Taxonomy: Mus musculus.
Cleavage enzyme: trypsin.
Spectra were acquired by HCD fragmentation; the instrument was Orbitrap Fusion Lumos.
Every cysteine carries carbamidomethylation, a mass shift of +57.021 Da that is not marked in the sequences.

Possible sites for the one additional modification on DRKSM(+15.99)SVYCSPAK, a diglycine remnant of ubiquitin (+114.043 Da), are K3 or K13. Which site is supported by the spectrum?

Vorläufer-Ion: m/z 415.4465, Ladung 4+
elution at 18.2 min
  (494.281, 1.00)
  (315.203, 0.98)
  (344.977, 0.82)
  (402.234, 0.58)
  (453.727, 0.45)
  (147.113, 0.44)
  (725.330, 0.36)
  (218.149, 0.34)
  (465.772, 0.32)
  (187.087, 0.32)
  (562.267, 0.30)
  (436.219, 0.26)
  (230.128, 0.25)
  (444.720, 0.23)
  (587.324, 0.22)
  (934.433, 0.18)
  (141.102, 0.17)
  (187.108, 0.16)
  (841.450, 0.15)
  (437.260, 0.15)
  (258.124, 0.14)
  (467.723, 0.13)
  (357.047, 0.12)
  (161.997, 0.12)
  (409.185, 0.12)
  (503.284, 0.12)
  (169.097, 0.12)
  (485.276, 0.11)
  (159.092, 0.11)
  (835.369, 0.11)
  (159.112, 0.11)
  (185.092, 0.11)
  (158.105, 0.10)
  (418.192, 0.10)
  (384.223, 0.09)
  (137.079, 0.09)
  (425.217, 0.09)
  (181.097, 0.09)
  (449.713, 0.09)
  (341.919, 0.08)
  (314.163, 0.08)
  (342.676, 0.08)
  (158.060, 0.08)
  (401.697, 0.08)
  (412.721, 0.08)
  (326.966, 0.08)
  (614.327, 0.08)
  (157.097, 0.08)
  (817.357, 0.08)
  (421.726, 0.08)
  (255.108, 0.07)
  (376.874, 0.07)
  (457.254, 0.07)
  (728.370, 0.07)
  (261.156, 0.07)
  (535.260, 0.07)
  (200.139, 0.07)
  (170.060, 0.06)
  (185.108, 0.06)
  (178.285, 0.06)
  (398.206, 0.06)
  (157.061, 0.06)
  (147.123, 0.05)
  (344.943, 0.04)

Evidence: y1 at 147.113, y3 at 315.203 and y4 at 402.234. Fits K3. Does not fit K13. Site assignment: K3 (DRK(+114.04)SM(+15.99)SVYCSPAK).

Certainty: very high, 99%
Fragment assignments: y1 = 147.113 | y3^2 = 158.105 | y2-H2O = 200.139 | y2 = 218.149 | b2-NH3 = 255.108 | y3 = 315.203 | y4-H2O = 384.223 | y4 = 402.234 | b6-H2O^2 = 409.185 | b6^2 = 418.192 | b7^2 = 467.723 | y5 = 562.267 | y6 = 725.330 | b6-H2O = 817.357 | b6 = 835.369 | b7 = 934.433